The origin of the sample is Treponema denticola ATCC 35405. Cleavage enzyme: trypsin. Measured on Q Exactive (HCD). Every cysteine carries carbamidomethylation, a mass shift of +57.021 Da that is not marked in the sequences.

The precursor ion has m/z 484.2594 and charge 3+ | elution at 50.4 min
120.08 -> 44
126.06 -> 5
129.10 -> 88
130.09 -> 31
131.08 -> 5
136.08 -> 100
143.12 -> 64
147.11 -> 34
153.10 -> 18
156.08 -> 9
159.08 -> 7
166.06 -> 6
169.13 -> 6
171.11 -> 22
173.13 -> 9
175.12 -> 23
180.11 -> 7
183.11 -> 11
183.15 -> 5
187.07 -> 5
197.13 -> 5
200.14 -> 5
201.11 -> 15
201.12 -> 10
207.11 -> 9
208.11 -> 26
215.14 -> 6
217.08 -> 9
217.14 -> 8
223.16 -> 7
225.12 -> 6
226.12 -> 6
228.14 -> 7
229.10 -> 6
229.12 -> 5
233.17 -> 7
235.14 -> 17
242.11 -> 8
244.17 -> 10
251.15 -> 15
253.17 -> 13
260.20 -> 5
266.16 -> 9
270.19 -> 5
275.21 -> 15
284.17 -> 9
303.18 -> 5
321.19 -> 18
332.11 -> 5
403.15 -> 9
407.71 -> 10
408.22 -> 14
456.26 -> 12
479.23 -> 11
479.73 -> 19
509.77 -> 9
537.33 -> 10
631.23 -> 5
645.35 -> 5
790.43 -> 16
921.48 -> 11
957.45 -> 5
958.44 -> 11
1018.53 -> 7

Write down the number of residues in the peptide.
A total of 13 residues.

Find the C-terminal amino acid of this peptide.
K, lysine.

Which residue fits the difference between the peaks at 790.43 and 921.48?
Difference 131.05, in line with methionine (M) (residue mass 131.04).

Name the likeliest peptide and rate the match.
GIVYPMSEDAIKK (confident, 99%)

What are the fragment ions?
ion	m/z
y(1)-H2O	129.10
y(1)-NH3	130.09
imm Y	136.08
a(2)	143.12
y(1)	147.11
b(2)-H2O	153.10
b(2)	171.11
y(2)	275.21
int. SED	332.11
int. SEDA	403.15
y(9)++	509.77
y(7)	790.43
y(8)	921.48
y(9)	1018.53

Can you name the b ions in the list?
b2.

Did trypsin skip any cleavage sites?
Yes, 1: after K12.

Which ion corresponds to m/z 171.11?
Ion b(2) is the peak at m/z 171.11: the first 2 residues (GI), charge 1+.

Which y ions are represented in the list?
y1, y2, y7, y8 and y9.